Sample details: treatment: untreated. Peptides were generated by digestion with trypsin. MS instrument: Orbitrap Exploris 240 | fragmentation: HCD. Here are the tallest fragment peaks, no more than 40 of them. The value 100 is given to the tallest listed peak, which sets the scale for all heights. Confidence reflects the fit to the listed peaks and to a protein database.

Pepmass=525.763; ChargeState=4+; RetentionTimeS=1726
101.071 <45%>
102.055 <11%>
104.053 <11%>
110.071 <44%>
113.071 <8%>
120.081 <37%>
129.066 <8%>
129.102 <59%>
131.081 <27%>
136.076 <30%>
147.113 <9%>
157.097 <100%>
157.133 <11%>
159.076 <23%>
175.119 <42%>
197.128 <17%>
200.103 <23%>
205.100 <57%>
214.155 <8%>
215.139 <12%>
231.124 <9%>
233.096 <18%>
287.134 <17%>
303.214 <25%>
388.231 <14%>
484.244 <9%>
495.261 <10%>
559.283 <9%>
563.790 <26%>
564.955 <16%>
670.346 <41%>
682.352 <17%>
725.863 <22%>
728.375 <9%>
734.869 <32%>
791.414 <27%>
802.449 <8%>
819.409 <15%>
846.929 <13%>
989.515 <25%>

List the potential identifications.
TMSAQIEGGVHGLHSYEKR, probability 0.99

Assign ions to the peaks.
mz,ion
157.097,internal GV
129.102,internal GV-CO
205.100,a2+
101.071,immonium Q
110.071,immonium H
175.119,y1+
670.346,y12++
734.869,y13++
136.076,immonium Y
791.414,y14++
131.081,internal SA-CO
563.790,y9++
303.214,y2+
989.515,y8+
200.103,internal AQ
159.076,internal SA
725.863,y13-H2O++
233.096,b2+
287.134,internal SAQ
682.352,y5+
819.409,y6+
846.929,y15-NH3++
104.053,immonium M
102.055,immonium E
495.261,y8++